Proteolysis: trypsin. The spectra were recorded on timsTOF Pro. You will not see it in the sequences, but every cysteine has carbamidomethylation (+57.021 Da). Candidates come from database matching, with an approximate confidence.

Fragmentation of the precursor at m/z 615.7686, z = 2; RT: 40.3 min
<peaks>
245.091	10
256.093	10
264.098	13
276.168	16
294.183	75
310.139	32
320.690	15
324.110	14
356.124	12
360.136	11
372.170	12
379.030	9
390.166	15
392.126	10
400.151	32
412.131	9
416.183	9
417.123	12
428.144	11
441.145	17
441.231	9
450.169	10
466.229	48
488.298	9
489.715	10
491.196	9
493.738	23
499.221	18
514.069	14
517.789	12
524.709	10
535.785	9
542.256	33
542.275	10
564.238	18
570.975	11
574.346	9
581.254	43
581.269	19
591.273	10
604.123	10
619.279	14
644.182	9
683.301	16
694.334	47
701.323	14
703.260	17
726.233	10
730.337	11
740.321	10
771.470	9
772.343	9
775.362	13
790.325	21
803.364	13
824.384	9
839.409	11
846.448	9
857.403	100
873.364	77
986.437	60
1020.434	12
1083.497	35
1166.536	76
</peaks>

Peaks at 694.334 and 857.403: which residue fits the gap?
Between the peaks lies a gap of 163.069, matching tyrosine (Y), for which the residue mass is 163.063.

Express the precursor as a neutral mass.
The value is 1229.523 Da, the product of (m/z − 1.00728) and 2.

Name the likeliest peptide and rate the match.
M[+15.9949]PEYIDGDFK (0.99)

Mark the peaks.
b2 = 245.091; y2-H2O = 276.168; y2 = 294.183; b3-CH4SO = 310.139; b3-H2O = 356.124; int(PEY) = 390.166; y4 = 466.229; y9++ = 542.256; y5-NH3 = 564.238; y5 = 581.254; y6 = 694.334; y7-H2O = 839.409; y7 = 857.403; b8-CH4SO = 873.364; y8 = 986.437; b9-CH4SO = 1020.434; y9 = 1083.497

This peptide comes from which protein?
ferroxidase (f5, A0A8K9Y3R7, Oncorhynchus mykiss), residues 485 to 494; the same sequence is also encoded elsewhere (other genes: 3).

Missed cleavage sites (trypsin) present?
The peptide contains none.